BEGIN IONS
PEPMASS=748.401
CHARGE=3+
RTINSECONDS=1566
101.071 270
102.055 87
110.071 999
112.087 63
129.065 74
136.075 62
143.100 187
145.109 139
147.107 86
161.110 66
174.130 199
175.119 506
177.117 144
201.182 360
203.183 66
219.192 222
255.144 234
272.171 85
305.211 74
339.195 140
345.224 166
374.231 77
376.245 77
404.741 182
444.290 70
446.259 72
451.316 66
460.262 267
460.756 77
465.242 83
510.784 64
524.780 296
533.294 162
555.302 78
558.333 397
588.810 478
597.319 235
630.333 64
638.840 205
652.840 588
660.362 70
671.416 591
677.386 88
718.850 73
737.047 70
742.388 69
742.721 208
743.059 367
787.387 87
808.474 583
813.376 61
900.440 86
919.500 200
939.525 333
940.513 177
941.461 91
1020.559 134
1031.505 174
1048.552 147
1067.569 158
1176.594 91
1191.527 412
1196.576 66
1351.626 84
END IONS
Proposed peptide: [iTRAQ8plex]-RSELEEQQMHLNVGLR
Certainty: almost certain
Modified residues: an iTRAQ 8-plex tag on the N-terminus | Formula: C87[13C]7H159N30[15N]O30S | Calculated monoisotopic mass: 2242.1795 Da | Share of listed intensity explained: 65% | Bonds covered: 11 of 15 | Neutral mass: 2242.181 Da | Residues the ladder does not order: R1-E3, L4-E5, G14-L15
Assigned peaks:
101.07,imm(Q)
102.06,imm(E)
110.07,imm(H)
112.09,imm(R-NH3)
175.12,y_1
305.21,whole tag
339.20,b_3 2+
345.22,y_3
404.74,y_7 2+
444.29,y_4
460.26,b_5 2+
524.78,b_6 2+
558.33,y_5
588.81,b_7 2+
652.84,b_8 2+
660.36,b_3-NH3
671.42,y_6
677.39,b_3
718.85,y_12-NH3 2+
742.39,precursor-H2O 3+
742.72,precursor-NH3 3+
743.06,precursor-NH3 3+ isotope
808.47,y_7
900.44,b_12 2+
919.50,b_5
939.53,y_8
941.46,b_13-NH3 2+
1020.56,a_6
1048.55,b_6
1067.57,y_9
1176.59,b_7

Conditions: The enzyme used for digestion was trypsin. Acquisition was done on Q Exactive.